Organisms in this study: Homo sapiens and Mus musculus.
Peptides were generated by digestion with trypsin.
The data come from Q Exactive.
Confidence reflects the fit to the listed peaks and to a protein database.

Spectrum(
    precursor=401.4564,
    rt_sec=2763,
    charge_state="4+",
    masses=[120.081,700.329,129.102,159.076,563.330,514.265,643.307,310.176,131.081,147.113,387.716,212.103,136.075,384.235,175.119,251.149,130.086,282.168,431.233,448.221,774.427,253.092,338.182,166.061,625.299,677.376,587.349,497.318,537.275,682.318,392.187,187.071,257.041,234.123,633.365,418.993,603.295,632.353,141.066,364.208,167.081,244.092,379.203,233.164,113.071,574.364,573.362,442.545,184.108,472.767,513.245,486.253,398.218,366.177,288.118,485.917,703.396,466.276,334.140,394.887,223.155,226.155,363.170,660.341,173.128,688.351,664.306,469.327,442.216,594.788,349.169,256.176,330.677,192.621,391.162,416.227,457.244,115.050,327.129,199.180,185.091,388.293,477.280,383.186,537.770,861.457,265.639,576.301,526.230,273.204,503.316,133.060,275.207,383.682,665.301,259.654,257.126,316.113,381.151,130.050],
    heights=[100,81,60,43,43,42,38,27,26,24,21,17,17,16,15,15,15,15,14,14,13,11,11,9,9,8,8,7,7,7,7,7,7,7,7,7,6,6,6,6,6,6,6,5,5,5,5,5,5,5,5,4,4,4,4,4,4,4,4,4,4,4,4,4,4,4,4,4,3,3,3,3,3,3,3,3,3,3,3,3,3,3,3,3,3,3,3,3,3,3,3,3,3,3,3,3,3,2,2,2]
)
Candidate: FIHDQTSPNPKYR, probability 0.99
Monoisotopic mass: 1601.7950 Da
Matched intensity: 34%
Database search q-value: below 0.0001
Protein's organism: Homo sapiens
Stretches of unproven order: Q5-T6
Explained peaks:
  120.081 immonium F
  563.330 y4
  387.716 y6^2+
  136.075 immonium Y
  175.119 y1
  282.168 y4^2+
  431.233 y7^2+
  448.221 y11^3+
  774.427 y6
  338.182 y2
  677.376 y5
  537.275 y9-NH3^2+
  603.295 y10^2+
  379.203 y6-NH3^2+
  233.164 a2
  513.245 b4
  486.253 y12^3+ iso1
  398.218 b3
  366.177 internal IHD
  485.917 y12^3+
  466.276 y3
  363.170 b6-NH3^2+
  660.341 y5-NH3
  594.788 y10-NH3^2+
  330.677 y5-NH3^2+
  861.457 y7
  257.126 b4^2+
  381.151 internal HDQ
Likely co-fragmented peptide: RVQLAEDLKK (3+), giving y1 147.113, b2 256.176, y2 275.207, b3 384.235, y3 388.293, b4 497.318, y4 503.316, y6 703.396